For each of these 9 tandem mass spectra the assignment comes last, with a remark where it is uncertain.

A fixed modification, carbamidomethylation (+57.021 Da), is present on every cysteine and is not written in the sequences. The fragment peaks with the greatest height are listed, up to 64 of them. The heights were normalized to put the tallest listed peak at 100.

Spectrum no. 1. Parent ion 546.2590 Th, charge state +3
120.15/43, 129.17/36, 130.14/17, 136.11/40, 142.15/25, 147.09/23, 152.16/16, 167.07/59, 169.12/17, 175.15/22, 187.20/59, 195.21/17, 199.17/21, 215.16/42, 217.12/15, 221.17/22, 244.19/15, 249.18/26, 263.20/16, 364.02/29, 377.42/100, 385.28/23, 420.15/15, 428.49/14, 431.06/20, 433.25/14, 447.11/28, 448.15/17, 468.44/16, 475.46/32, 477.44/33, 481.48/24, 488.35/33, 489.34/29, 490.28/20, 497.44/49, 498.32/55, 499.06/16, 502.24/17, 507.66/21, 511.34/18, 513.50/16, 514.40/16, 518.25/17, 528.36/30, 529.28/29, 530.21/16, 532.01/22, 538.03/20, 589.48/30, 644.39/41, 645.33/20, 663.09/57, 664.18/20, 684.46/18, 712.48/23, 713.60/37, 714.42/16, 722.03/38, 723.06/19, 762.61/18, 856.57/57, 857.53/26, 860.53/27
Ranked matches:
1) LTFDTTFS[+79.9663]PNTGKK: good, 95%
Molecular formula: C70H110N17O26P
Calculated mass: 1635.7546 Da
Cleavages seen: 6 of 13
From protein: Non-selective voltage-gated ion channel VDAC2 (VDAC2, P45880)
Protein's organism: Homo sapiens
Observed mass: 1635.755 Da
Stretches of unproven order: F3-D4, T5-S8, P9-N10, T11-K13
Peak labels: immonium F = 120.15 | y1-H2O+ = 129.17 | y1+ = 147.09 | a2+ = 187.20 | b2+ = 215.16 | y4+ = 433.25 | b4+ = 477.44 | y9-H3PO4++ = 481.48 | b8-H2O++ = 488.35 | b8++ = 497.44 | y10-H3PO4++ = 532.01 | y11-H3PO4++ = 589.48 | y6+ = 644.39 | y6+ isotope = 645.33 | y12-H3PO4++ = 663.09 | y13-H3PO4++ = 713.60 | y13++ = 762.61

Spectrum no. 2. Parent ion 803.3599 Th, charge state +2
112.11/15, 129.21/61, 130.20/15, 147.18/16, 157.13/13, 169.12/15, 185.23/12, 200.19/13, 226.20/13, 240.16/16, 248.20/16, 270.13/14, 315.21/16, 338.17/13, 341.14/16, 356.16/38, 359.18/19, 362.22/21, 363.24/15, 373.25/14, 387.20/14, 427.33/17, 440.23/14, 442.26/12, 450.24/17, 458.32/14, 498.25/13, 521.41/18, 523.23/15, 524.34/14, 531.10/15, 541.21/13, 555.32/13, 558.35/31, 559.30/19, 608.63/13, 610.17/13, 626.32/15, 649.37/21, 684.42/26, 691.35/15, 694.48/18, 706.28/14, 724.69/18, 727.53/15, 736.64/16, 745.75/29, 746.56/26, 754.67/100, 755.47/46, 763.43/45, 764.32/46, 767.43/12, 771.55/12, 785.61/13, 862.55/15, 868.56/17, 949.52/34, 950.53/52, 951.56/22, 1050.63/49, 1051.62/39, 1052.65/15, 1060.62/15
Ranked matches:
1) T[+79.9663]STSVTSVNQASTSR: speculative, 30%
2) TSTS[+79.9663]VTSVNQASTSR: speculative, 25%
3) TS[+79.9663]TSVTSVNQASTSR: speculative, 20%
4) TST[+79.9663]SVTSVNQASTSR: speculative, 15%
The doubt is over which residue is modified.
From protein: Gamma-aminobutyric acid type B receptor subunit 2 (GABBR2, O75899)
Protein's organism: Homo sapiens
Observed mass: 1604.705 Da
Peak labels (first sequence): y1-H2O+ = 157.13 | b4-H3PO4+ = 359.18 | y3+ = 363.24 | y4+ = 450.24 | b5-H3PO4+ = 458.32 | y5+ = 521.41 | y6+ = 649.37 | parent-H3PO4++ = 754.67 | y7+ = 763.43 | y8+ = 862.55 | y9+ = 949.52 | y10+ = 1050.63 | y10+ isotope = 1051.62

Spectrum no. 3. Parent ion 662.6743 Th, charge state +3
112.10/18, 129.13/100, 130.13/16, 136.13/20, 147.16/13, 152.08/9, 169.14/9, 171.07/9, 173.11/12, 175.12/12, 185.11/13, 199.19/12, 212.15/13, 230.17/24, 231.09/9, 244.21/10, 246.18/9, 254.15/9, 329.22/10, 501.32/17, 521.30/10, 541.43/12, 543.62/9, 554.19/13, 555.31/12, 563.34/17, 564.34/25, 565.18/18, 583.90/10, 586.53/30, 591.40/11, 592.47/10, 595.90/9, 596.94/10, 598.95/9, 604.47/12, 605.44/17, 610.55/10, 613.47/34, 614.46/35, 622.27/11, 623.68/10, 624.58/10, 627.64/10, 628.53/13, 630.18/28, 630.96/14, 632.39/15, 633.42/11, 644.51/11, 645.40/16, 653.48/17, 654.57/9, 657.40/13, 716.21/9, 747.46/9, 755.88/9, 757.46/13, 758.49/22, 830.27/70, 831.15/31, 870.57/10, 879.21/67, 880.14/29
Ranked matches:
1) TKPPRPDS[+79.9663]PATTPNISVK: good, 85%
2) TKPPRPDSPAT[+79.9663]TPNISVK: speculative, 10%
The doubt is over which residue is modified.
Molecular formula: C83H141N24O30P
Calculated mass: 1984.9983 Da
Cleavages seen: 6 of 17
From protein: ETS-related transcription factor Elf-1 (ELF1, P32519)
Protein's organism: Homo sapiens
Observed mass: 1985.001 Da
Stretches of unproven order: T1-K2, P3-A10, P13-S16
Peak labels (first sequence): y1-H2O+ = 129.13 | y1+ = 147.16 | b2-H2O+ = 212.15 | b2+ = 230.17 | y2+ = 246.18 | b5-NH3+ = 563.34 | b10++ = 564.34 | b17+++ or b11++ = 614.46 | parent-H3PO4+++ = 630.18 | y6+ = 657.40 | y7+ = 758.49 | y15++ or y16-H3PO4++ = 830.27 | y16++ = 879.21

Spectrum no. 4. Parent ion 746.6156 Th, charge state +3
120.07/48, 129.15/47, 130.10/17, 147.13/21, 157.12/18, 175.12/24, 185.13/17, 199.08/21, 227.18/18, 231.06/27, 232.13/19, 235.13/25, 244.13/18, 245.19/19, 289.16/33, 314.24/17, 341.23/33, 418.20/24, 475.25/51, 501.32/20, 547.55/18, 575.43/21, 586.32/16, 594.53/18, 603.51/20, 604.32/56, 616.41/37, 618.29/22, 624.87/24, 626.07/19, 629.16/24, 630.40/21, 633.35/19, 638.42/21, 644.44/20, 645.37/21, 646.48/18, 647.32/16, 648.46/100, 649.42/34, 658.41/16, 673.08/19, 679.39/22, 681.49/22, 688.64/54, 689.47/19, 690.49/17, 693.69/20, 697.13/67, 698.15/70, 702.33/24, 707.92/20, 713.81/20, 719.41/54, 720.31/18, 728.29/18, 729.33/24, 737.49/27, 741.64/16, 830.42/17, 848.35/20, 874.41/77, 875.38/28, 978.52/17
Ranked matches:
1) RIACDEEFS[+79.9663]DSEDEGEGGR: fair, 70%
2) RIACDEEFSDS[+79.9663]EDEGEGGR: speculative, 30%
The doubt is over which residue is modified.
From protein: Histone deacetylase 2 (HDAC2, Q92769)
Protein's organism: Homo sapiens
Observed mass: 2236.825 Da
Peak labels (first sequence): immonium F = 120.07 | a1+ = 129.15 | y1-H2O+ = 157.12 | y1+ = 175.12 | y2+ = 232.13 | y3+ = 289.16 | b3+ = 341.23 | y4+ = 418.20 | y5+ = 475.25 | b4+ = 501.32 | b10-H3PO4++ = 603.51 | y6+ = 604.32 | b5+ = 616.41 | y7-NH3+ = 702.33 | y7+ = 719.41 | y7+ isotope = 720.31 | b6-NH3+ = 728.29 | y8+ = 848.35 | b7+ = 874.41 | b7+ isotope = 875.38

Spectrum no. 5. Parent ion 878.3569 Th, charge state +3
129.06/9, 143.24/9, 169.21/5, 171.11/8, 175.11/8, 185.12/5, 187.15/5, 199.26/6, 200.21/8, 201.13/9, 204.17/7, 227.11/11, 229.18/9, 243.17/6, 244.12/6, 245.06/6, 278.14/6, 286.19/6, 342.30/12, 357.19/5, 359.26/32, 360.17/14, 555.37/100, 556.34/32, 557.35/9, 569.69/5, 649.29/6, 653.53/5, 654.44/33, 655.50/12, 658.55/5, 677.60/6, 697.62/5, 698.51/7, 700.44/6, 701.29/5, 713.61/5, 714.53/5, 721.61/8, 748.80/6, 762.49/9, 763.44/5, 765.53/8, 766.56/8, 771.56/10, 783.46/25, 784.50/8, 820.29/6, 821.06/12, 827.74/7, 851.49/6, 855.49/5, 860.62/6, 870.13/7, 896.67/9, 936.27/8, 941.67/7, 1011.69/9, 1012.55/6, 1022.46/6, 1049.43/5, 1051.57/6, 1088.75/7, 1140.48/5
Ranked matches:
1) VADAKGDS[+79.9663]ES[+79.9663]EEDEDLEVPVPSR: firm, 99%
Molecular formula: C101H163N27O51P2
Calculated mass: 2632.0466 Da
Cleavages seen: 10 of 22
From protein: cAMP-dependent protein kinase type II-alpha regulatory subunit (PRKAR2A, P13861)
Protein's organism: Homo sapiens
Observed mass: 2632.049 Da
Stretches of unproven order: V1-A2, G6-E14, D15-L16, P19-V20, P21-S22
Peak labels: a2+ = 143.24 | b2+ = 171.11 | y1+ = 175.11 | b5++ = 243.17 | b3+ = 286.19 | y3-NH3+ = 342.30 | b4+ = 357.19 | y3+ = 359.26 | y5+ = 555.37 | y5+ isotope = 556.34 | y6+ = 654.44 | y6+ isotope = 655.50 | b13-H3PO4++ = 698.51 | y7-H2O+ = 765.53 | y7+ = 783.46 | y7+ isotope = 784.50 | b15-H3PO4++ = 820.29 | b9-H3PO4+ = 855.49 | y8+ or y15-H2O++ = 896.67 | b17-H3PO4++ = 941.67 | y9+ = 1011.69 | y9+ isotope = 1012.55 | b10-H3PO4+ = 1022.46

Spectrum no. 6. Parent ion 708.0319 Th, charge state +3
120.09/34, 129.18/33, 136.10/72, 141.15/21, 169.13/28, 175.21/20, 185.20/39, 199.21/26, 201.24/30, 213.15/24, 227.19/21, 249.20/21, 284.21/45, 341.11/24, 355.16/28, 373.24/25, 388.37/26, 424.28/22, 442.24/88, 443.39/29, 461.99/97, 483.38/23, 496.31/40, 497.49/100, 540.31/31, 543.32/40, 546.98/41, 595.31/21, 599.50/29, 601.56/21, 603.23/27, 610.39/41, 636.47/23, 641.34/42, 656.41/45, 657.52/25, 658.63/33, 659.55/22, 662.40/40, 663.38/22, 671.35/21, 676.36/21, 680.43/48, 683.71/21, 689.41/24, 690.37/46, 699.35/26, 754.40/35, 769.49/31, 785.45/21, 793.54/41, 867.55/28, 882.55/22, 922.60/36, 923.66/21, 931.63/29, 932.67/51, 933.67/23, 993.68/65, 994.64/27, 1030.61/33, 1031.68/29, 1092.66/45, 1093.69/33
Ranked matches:
1) REPLPSLEAVYLITPS[+79.9663]EK: good, 95%
Molecular formula: C93H153N22O32P
Calculated mass: 2121.0759 Da
Cleavages seen: 10 of 17
From protein: Syntaxin-binding protein 1 (STXBP1, P61764)
Protein's organism: Homo sapiens
Observed mass: 2121.074 Da
Stretches of unproven order: R1-L4, P5-S6, P15-K18
Peak labels: a1+ or y1-H2O+ = 129.18 | immonium Y = 136.10 | y4-H3PO4+ = 442.24 | y4-H3PO4+ isotope = 443.39 | b8++ = 461.99 | b4+ = 496.31 | b9++ = 497.49 | y4+ = 540.31 | y5-H3PO4+ = 543.32 | b10++ = 546.98 | y5+ = 641.34 | y6-H3PO4+ = 656.41 | y6-H3PO4+ isotope = 657.52 | b6-H2O+ = 662.40 | b6+ = 680.43 | y6+ = 754.40 | y7-H3PO4+ = 769.49 | b7+ = 793.54 | y7+ = 867.55 | b8+ = 922.60 | b8+ isotope = 923.66 | y8-H3PO4+ = 932.67 | y8-H3PO4+ isotope = 933.67 | b9+ = 993.68 | b9+ isotope = 994.64 | y8+ = 1030.61 | b10+ = 1092.66 | b10+ isotope = 1093.69

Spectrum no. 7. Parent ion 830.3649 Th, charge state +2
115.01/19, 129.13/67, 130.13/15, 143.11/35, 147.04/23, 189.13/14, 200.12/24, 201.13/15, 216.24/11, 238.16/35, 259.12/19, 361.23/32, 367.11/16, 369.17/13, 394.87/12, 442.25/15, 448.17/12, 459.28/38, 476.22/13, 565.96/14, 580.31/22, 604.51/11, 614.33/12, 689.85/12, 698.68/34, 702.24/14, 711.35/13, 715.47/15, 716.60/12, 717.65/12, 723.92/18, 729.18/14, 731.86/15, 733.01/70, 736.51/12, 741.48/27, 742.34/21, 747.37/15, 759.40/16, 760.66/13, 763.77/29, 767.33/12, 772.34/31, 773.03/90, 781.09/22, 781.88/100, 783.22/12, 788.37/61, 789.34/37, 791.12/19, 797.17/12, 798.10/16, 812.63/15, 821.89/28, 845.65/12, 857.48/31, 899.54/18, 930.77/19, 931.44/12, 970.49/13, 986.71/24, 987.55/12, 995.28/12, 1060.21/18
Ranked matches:
1) STGDSQNLGSSS[+79.9663]PSKK: good, 85%
2) STGDSQNLGSS[+79.9663]SPSKK: speculative, 5%
3) STGDSQNLGS[+79.9663]SSPSKK: speculative, 5%
The doubt is over which residue is modified.
Molecular formula: C62H107N20O31P
Calculated mass: 1658.7149 Da
Cleavages seen: 7 of 15
From protein: Growth arrest-specific protein 7 (GAS7, O60861)
Protein's organism: Homo sapiens
Observed mass: 1658.715 Da
Stretches of unproven order: S1-T2, G3-D4, Q6-N7, G9-S12, P13-K15
Peak labels (first sequence): y1-H2O+ = 129.13 | y1+ = 147.04 | b2+ = 189.13 | b4+ = 361.23 | y4-NH3+ = 442.25 | b5+ = 448.17 | y4+ = 459.28 | y14++ = 736.51 | y8-H3PO4+ = 759.40 | y8+ = 857.48 | y9+ = 970.49

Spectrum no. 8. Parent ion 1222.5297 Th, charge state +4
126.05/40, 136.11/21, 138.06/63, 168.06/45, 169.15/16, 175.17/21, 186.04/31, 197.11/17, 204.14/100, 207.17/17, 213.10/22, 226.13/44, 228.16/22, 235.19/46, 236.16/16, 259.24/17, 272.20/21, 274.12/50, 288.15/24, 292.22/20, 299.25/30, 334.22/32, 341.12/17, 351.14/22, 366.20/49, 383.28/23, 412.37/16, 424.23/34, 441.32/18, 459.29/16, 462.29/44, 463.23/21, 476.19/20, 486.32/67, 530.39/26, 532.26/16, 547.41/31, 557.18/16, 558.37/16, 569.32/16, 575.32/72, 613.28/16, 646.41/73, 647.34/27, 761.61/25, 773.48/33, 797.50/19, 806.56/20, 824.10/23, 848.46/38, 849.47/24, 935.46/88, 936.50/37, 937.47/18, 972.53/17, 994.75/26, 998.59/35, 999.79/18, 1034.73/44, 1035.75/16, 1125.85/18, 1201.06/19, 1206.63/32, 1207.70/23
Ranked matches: unassigned
Observed mass: 4886.090 Da

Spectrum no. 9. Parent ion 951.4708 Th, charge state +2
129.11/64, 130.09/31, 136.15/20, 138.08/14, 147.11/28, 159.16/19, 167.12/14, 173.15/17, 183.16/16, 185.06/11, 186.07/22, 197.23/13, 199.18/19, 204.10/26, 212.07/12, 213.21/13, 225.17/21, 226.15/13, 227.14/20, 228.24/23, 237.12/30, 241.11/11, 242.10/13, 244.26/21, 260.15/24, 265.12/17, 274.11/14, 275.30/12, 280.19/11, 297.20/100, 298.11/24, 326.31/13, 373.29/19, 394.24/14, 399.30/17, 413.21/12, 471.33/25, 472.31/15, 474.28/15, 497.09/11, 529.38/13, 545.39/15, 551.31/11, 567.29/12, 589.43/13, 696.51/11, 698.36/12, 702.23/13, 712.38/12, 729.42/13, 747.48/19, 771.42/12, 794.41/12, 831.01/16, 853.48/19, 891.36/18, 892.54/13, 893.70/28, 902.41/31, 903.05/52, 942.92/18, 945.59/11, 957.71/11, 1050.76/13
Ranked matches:
1) RAS[+79.9663]PPGTPTPEADATLLK: fair, 80%
2) RASPPGT[+79.9663]PTPEADATLLK: speculative, 15%
The doubt is over which residue is modified.
From protein: GTP-binding protein REM 2 (REM2, Q8IYK8)
Protein's organism: Homo sapiens
Observed mass: 1900.927 Da
Peak labels (first sequence): a1+ = 129.11 | y1+ = 147.11 | b2+ = 228.24 | y2-H2O+ = 242.10 | y2+ = 260.15 | b3-H3PO4+ = 297.20 | y3+ = 373.29 | b4-H3PO4+ = 394.24 | y4+ or b4-H2O+ = 474.28 | y5+ = 545.39 | b5+ = 589.43 | b7-H2O+ = 729.42 | b7+ = 747.48 | parent-H3PO4++ = 902.41 | b9+ = 945.59 | y9+ = 957.71

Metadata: The sample was obtained from Homo sapiens. The instrument used was Orbitrap Fusion Lumos. Expect fragment mass errors of up to 0.5 m/z.